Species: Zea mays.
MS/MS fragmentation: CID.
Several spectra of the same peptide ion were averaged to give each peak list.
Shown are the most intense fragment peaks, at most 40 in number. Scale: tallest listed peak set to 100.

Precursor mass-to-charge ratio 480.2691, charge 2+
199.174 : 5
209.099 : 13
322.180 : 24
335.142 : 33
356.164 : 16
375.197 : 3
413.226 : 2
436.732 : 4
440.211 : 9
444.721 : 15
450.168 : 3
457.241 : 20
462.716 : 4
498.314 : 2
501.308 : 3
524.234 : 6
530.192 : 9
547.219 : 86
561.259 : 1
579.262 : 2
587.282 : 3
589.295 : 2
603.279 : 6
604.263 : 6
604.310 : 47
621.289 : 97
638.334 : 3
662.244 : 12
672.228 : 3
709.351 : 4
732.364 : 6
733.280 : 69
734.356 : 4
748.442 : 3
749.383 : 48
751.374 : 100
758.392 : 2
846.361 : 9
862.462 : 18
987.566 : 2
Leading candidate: PIKPSDFR, 0.99
Mods: none; Monoisotopic mass: 958.5236 Da; Matched intensity: 31%
Peaks accounted for:
* 322.180 = y2
* 375.197 = y6^2+
* 524.234 = y4
* 603.279 = y5-18
* 604.263 = y5-17
* 621.289 = y5
* 638.334 = b6
* 732.364 = y6-17
* 749.383 = y6
* 862.462 = y7